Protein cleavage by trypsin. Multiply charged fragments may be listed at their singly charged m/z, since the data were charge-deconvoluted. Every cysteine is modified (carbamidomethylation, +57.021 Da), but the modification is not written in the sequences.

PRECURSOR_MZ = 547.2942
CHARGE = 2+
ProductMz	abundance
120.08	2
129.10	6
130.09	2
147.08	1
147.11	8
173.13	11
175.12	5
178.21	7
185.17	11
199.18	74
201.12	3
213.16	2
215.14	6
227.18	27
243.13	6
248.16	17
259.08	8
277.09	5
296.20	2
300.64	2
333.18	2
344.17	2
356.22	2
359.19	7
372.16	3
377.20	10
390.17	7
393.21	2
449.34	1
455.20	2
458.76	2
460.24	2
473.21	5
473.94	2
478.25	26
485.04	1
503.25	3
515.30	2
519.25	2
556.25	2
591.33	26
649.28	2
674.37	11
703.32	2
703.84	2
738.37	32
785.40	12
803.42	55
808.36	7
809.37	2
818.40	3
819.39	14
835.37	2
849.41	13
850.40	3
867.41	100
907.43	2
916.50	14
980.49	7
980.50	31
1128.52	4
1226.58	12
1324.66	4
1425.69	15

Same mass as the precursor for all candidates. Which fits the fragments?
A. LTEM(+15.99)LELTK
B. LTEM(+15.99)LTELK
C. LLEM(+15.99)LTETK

Best fit: C
Count of matched b and y ions: 4 for A, 3 for B and 11 for C.

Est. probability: 99%
Assigned peaks: y1-H2O (129.10); y1-NH3 (130.09); y1 (147.11); a2 (199.18); internal-LT (215.14); b2 (227.18); internal-LE (243.13); y2 (248.16); internal-EM(+15.99)-H2O (259.08); internal-EM(+15.99) (277.09); b3 (356.22); y3-H2O (359.19); internal-LEM(+15.99)-H2O (372.16); y3 (377.20); internal-LEM(+15.99) (390.17); y4-H2O (460.24); y4 (478.25); b4 (503.25); y5 (591.33); y6-CH4SO (674.37); y6 (738.37); y7-CH4SO (803.42); y7-H2O (849.41); y7 (867.41); y8-CH4SO (916.50); y8 (980.50)